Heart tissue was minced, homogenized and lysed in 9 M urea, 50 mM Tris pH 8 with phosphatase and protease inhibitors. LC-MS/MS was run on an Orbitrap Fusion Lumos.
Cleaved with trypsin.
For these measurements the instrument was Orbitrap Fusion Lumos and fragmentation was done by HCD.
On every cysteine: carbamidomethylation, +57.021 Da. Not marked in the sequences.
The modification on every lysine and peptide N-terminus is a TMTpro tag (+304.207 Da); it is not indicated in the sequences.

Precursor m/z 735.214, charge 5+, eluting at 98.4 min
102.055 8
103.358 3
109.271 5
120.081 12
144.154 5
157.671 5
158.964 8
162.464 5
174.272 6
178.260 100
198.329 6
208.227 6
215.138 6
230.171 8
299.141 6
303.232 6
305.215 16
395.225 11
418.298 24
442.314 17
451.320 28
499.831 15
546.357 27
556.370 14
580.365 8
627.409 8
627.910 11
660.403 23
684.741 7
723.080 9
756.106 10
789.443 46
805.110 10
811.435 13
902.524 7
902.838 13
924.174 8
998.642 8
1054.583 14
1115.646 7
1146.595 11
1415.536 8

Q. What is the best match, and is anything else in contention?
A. LQNEIEDLM[Oxidation]VDVERSNAAAAALDKK
Match probability: 90%
Alternatives: -

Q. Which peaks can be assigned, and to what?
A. 789.443 [b4], 451.320 [y1], 546.357 [b2], 418.298 [b1], 660.403 [b3], 442.314 [y2 2+], 305.215 [tag ion], 499.831 [y3 2+], 556.370 [y4 2+], 1146.595 [b7], 627.910 [y6 2+ M+1], 805.110 [y17 3+], 756.106 [y16 3+], 723.080 [y15 3+], 102.055 [immonium E], 627.409 [y6 2+], 924.174 [y20 3+], 998.642 [y3], 902.524 [b5], 684.741 [y14 3+]

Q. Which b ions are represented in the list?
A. b1, b2, b3, b4, b5 and b7.

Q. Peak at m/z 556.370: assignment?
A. m/z 556.370 is due to y4 2+, that is, the last 4 residues (LDKK), charge 2+.

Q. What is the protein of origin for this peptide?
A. Myosin-6 (Myh6, Q02566), residues 1423 to 1447 (shared; other genes: 1).